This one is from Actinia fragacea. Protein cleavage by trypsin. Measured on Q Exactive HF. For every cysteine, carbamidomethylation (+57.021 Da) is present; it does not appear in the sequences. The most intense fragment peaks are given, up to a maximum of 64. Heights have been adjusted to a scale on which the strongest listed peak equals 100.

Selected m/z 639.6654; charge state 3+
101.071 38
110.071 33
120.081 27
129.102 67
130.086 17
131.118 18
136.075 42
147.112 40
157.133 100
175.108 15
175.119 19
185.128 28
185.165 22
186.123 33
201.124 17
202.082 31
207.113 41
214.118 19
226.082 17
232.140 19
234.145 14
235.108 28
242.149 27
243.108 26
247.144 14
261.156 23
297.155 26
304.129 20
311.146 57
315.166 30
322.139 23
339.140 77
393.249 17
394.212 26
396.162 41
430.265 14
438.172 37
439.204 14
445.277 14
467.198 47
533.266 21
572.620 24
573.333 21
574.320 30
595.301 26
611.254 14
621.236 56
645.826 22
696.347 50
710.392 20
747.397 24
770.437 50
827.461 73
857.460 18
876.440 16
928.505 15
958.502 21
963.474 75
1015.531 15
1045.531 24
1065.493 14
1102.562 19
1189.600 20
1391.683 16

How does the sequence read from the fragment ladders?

Taking the precursor at m/z 639.6654 with its charge of 3+, we get a neutral mass of 1915.974 Da.

y series read C-terminus first; origin at water plus a proton (19.018):
y1 147.112: +128.094 = K
y2 261.156: +114.044 = N
y4 445.277: +184.121 = a gap that could be A + L/I
y5 573.333: +128.056 = Q
y6 710.392: +137.059 = H
y7 857.460: +147.068 = F
y8 928.505: +71.045 = A
y9 1015.531: +87.026 = S
y10 1102.562: +87.031 = S
y11 1189.600: +87.038 = S
y13 1391.683: +202.083 = a gap that could be A + M, or T + T
From the final y ion to the whole peptide (MH+): 525.30 = residues left unassigned

These singly charged ions give only part of the sequence: [525.30 Da][202.083 Da]SSSAFHQ[184.121 Da]NK.

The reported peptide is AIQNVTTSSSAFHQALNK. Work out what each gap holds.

Gap 525.30 -> AIQNV (525.291)
Gap 202.083 -> TT (202.095)
Gap 184.121 -> AL (184.121)
Calculated mass 1915.975 Da; observed 1915.974 Da.

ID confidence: very strong
Assigned peaks: a2 (157.133), y1-H2O (129.102), y13++ (696.347), y1 (147.112), immonium Q (101.071), immonium H (110.071), NVT internal (315.166), b2 (185.128), immonium F (120.081), NVT-H2O internal (297.155), y11++ (595.301), y2 (261.156), y12++ (645.826), y5 (573.333), y11 (1189.600), y6 (710.392), y10 (1102.562), y7 (857.460), y1-NH3 (130.086), y13 (1391.683), y9 (1015.531), y8 (928.505), y4 (445.277)